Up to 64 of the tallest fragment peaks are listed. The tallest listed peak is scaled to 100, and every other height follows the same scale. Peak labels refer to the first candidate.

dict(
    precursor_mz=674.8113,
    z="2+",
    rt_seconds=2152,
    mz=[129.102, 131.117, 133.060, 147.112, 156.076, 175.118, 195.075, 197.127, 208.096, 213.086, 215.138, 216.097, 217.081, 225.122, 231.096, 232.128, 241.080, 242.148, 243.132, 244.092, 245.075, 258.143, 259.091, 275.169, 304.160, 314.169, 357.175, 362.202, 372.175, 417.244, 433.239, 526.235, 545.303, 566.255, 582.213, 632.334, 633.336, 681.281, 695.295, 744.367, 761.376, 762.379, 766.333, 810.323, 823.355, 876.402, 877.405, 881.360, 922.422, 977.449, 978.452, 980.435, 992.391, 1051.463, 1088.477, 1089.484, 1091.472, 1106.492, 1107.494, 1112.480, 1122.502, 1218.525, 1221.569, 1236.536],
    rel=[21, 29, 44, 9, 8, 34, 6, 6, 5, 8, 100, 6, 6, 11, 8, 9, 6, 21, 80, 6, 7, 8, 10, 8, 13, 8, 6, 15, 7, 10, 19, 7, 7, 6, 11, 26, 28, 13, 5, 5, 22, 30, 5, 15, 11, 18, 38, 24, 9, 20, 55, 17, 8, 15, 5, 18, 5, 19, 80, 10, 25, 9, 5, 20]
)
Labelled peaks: 175.118 y1, 304.160 y2, 417.244 y3, 545.303 y4, 632.334 y5, 761.376 y6, 876.402 y7, 977.449 y8, 1106.492 y9, 243.132 b2, 372.175 b3, 1088.477 y9-H2O, 225.122 b2-H2O, 215.138 a2
Putative peptide: LEETDESQLER
Chance of being right: 99%
Formula: C54H89N15O25
Theoretical neutral mass: 1347.6154 Da
Precursor error: -5.5 ppm
Intensity explained: 33%
Cleavages seen: 9 of 10
Residues the ladder does not order: L1-E2

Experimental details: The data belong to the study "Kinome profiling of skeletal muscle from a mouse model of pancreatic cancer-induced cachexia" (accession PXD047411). The sample originates from Mus musculus. The sample: strain: C57BL/6J; material: quadriceps muscle; extract: multiplexed kinase inhibitor bead enrichment. Enzymatic digestion was performed using trypsin. Spectra from Q Exactive HF, fragmentation method HCD.